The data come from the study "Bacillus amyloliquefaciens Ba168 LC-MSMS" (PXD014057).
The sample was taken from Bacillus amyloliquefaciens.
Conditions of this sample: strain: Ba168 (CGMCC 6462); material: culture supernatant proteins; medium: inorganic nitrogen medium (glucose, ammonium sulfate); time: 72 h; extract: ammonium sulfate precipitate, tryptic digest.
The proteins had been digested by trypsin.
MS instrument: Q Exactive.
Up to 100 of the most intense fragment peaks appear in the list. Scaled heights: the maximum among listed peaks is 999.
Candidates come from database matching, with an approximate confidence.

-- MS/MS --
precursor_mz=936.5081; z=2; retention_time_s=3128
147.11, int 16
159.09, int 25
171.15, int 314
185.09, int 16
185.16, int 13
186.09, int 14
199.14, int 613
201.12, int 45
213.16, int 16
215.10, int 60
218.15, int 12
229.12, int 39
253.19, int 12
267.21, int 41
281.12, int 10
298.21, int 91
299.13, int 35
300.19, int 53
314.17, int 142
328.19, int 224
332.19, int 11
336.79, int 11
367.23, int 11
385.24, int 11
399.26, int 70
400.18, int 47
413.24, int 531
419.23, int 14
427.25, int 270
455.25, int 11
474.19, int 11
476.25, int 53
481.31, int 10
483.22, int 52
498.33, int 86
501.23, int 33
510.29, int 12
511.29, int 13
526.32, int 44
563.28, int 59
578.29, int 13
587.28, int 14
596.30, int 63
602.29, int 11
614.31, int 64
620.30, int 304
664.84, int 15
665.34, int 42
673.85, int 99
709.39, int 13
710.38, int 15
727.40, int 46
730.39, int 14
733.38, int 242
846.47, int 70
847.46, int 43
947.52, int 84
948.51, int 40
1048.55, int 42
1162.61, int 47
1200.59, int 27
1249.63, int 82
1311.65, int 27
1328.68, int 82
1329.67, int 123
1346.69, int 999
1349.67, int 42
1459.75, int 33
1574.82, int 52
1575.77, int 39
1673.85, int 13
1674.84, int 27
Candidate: VVVDIPSNTTIIGSGSNAK
Reliability: 0.99
Matched intensity: 87%; Bonds covered: 17 of 18; From protein: Pectate lyase (PV946_19395, A0AAP3YIE6); Protein's organism: Bacillus amyloliquefaciens; Residues whose order the peaks leave open: none
Fragment annotation: 147.11 -> y1 | 171.15 -> a2 | 185.09 -> internal PS | 186.09 -> internal NA | 199.14 -> b2 | 201.12 -> y2-NH3 | 215.10 -> internal VD | 218.15 -> y2 | 229.12 -> internal DI | 281.12 -> internal PSN-H2O | 298.21 -> b3 | 299.13 -> internal PSN | 314.17 -> internal VVD | 328.19 -> internal VDI | 332.19 -> y3 | 385.24 -> a4 | 400.18 -> internal PSNT | 413.24 -> b4 | 419.23 -> y4 | 427.25 -> internal VVDI | 476.25 -> y5 | 498.33 -> a5 | 501.23 -> internal PSNTT | 526.32 -> b5 | 563.28 -> y6 | 602.29 -> y7-H2O | 614.31 -> internal PSNTTI | 620.30 -> y7 | 664.84 -> y14-H2O 2+ | 665.34 -> y14-NH3 2+ | 673.85 -> y14 2+ | 730.39 -> y15 2+ | 733.38 -> y8 | 846.47 -> y9 | 947.52 -> y10 | 1048.55 -> y11 | 1162.61 -> y12 | 1249.63 -> y13 | 1328.68 -> y14-H2O | 1329.67 -> y14-NH3 | 1346.69 -> y14 | 1459.75 -> y15 | 1574.82 -> y16 | 1673.85 -> y17